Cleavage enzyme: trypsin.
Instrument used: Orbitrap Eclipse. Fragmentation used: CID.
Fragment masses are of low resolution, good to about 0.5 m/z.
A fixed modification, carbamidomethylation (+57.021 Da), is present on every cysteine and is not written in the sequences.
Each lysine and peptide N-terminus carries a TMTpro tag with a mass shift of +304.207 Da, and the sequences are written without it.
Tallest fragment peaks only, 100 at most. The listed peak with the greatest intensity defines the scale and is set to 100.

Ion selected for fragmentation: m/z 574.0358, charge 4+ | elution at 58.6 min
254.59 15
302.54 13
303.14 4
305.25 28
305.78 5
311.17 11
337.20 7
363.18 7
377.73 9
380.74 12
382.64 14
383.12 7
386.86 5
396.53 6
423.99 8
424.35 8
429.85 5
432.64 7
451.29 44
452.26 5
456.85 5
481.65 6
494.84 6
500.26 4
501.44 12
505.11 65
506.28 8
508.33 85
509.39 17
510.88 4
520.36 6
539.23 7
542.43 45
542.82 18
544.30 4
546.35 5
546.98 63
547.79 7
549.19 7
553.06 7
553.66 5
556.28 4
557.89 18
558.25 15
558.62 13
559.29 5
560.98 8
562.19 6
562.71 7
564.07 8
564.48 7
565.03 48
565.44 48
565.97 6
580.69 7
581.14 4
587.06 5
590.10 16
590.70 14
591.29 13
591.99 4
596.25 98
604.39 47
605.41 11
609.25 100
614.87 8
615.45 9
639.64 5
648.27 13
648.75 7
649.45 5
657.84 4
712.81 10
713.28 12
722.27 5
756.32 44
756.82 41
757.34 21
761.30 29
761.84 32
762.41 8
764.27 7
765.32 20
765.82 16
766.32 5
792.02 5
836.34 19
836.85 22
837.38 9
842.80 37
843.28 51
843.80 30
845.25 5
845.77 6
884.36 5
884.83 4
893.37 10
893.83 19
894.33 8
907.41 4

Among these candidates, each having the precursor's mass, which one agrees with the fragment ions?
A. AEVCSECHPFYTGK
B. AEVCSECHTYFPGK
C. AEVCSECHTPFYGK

A, i.e. AEVCSECHPFYTGK. Match counts for b and y ions: 19 for A, 16 for B and 14 for C.

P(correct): 99%
Fragment ions: 305.25 y3(2+), 451.29 y1, 452.26 y1+i, 505.11 b2, 506.28 b2+i, 508.33 y2, 509.39 y2+i, 564.07 y11(3+), 604.39 b3, 605.41 b3+i, 609.25 y3, 761.84 b10(2+), 764.27 b4, 765.32 y10(2+), 843.28 b11(2+), 893.83 b12(2+)